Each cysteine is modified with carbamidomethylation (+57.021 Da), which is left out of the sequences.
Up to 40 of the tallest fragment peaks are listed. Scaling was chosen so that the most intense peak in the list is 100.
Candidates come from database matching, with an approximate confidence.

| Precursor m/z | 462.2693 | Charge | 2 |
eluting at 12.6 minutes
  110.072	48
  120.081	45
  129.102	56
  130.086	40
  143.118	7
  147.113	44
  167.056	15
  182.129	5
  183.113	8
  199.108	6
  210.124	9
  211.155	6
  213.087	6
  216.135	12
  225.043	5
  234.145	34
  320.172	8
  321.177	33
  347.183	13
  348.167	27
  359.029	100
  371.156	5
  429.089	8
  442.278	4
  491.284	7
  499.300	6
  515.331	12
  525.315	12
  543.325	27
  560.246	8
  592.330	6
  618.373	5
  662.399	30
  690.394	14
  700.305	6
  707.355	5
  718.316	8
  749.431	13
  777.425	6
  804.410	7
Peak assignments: 147.113 y(1) | 234.145 y(2) | 442.278 b(4) | 543.325 b(5) | 690.394 b(6) | 777.425 b(7) | 129.102 y(1)-H2O | 130.086 y(1)-NH3 | 216.135 y(2)-H2O | 525.315 b(5)-H2O | 515.331 a(5) | 662.399 a(6) | 749.431 a(7) | 120.081 imm(F)
Best match: RVVSTFSK (99%)
Matched intensity: 49%; Bonds covered: 4 of 7; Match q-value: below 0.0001; Taxon: Mus musculus; Order taken from the database: R1-S4

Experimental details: Material from Mus musculus was analysed. Sample conditions: fraction: SAX fraction pH 11. Proteolysis: trypsin. MS/MS fragmentation: HCD.